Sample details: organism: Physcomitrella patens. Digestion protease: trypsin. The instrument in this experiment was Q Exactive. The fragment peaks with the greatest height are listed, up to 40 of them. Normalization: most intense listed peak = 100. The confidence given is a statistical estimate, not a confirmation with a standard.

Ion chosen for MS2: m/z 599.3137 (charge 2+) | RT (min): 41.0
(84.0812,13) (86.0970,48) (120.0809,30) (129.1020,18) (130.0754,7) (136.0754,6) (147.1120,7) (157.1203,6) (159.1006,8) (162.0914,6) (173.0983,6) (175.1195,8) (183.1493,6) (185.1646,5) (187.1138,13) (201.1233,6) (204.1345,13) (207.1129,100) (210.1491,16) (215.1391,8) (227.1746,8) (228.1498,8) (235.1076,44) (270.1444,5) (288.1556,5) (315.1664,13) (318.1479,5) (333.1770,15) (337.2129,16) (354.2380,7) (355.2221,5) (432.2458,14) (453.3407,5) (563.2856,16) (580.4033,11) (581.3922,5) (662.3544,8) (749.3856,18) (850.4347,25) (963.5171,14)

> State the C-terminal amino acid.
Lysine, K.

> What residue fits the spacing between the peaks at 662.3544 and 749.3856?
A residue mass of 87.0320, that of serine (S), matches the observed gap of 87.0312.

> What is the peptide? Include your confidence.
#1 SFLTSVMVEGK	very strong

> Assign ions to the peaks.
84.0812 [immonium K-NH3], 86.0970 [immonium L/I], 120.0809 [immonium F], 129.1020 [y(1)-H2O], 147.1120 [y(1)], 204.1345 [y(2)], 207.1129 [a(2)], 215.1391 [internal LT], 235.1076 [b(2)], 270.1444 [internal TSV-H2O], 288.1556 [internal TSV], 315.1664 [y(3)-H2O], 318.1479 [internal SVM], 333.1770 [y(3)], 432.2458 [y(4)], 563.2856 [y(5)], 662.3544 [y(6)], 749.3856 [y(7)], 850.4347 [y(8)], 963.5171 [y(9)]